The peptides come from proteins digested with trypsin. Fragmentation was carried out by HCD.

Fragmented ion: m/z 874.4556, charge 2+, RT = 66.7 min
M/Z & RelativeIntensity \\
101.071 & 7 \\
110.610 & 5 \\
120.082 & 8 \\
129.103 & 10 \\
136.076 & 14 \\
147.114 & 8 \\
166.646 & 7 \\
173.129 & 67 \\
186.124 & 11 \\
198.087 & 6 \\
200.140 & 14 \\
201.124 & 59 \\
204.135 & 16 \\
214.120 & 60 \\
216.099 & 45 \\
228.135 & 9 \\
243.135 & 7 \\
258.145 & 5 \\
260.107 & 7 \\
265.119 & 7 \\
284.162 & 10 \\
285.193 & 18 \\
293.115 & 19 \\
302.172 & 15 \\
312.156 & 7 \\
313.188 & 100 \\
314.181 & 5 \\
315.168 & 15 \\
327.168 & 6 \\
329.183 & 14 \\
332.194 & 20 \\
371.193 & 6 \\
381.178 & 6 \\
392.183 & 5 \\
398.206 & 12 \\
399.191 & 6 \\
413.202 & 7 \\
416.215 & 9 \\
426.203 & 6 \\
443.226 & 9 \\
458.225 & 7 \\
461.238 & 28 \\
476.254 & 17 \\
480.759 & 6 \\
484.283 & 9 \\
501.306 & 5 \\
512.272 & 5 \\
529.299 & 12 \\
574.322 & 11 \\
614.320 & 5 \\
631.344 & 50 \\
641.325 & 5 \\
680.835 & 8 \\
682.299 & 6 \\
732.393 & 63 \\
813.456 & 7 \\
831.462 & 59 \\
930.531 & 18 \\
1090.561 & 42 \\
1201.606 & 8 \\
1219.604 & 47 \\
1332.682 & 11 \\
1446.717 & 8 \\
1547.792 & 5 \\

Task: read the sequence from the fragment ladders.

From precursor m/z 874.4556 and charge 2+, the neutral mass comes to 1746.897 Da.

y ladder, read from the C-terminal end, beginning with water plus a proton (19.018):
y1 147.114: +128.096 = K
y2 204.135: +57.021 = G
y3 332.194: +128.059 = Q
y4 461.238: +129.044 = maybe E
y5 574.322: +113.084 = L/I
y6 631.344: +57.022 = G
y7 732.393: +101.049 = T
y8 831.462: +99.069 = V
y9 930.531: +99.069 = V
y10 1090.561: +160.030 = C(+57.02)
y11 1219.604: +129.043 = E
y12 1332.682: +113.078 = L/I
y14 1547.792: +215.110 = possibly K + S, or N + T, or Q + S (order not shown)
Subtract the last y ion from the whole peptide (MH+): 200.11 = possibly L/I + S, or T + V (order not shown)

The b-ion series, read from the N-terminus, with a start of 1.007 (one proton):
b2 201.124: +200.117 = possibly L/I + S, or T + V (order not shown)
b3 302.172: +101.048 = T
b4 416.215: +114.043 = N
b5 529.299: +113.084 = L/I

Putting the steps together: <gap 200.117>TNLEC[+57.0215]VVTGL<gap 129.044>QGK. This is not a full sequence. I and L are not distinguished.

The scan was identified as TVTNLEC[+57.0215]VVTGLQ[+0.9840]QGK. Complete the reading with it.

TV weighs 200.116, for the gap of 200.117.
Q[+0.9840] weighs 129.043, for the gap of 129.044.
The whole peptide comes to 1746.882 Da, against 1746.897 measured.

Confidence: 0.99
Peak annotations:
m/z 147.114: y1
m/z 204.135: y2
m/z 332.194: y3
m/z 461.238: y4
m/z 574.322: y5
m/z 631.344: y6
m/z 732.393: y7
m/z 831.462: y8
m/z 930.531: y9
m/z 1090.561: y10
m/z 1219.604: y11
m/z 1332.682: y12
m/z 1547.792: y14
m/z 201.124: b2
m/z 302.172: b3
m/z 416.215: b4
m/z 529.299: b5
m/z 129.103: y1-H2O
m/z 186.124: y2-H2O
m/z 314.181: y3-H2O
m/z 315.168: y3-NH3
m/z 443.226: y4-H2O
m/z 614.320: y6-NH3
m/z 813.456: y8-H2O
m/z 284.162: b3-H2O
m/z 398.206: b4-H2O
m/z 399.191: b4-NH3
m/z 512.272: b5-NH3
m/z 173.129: a2
m/z 501.306: a5
m/z 198.087: internal-TN-H2O
m/z 200.140: internal-NL-CO
m/z 216.099: internal-TN
m/z 228.135: internal-NL
m/z 243.135: internal-LE
m/z 258.145: internal-VTG
m/z 260.107: internal-C[+57.0215]V
m/z 329.183: internal-TNL
m/z 371.193: internal-LQ[+0.9840]Q
m/z 458.225: internal-TNLE
m/z 101.071: immonium Q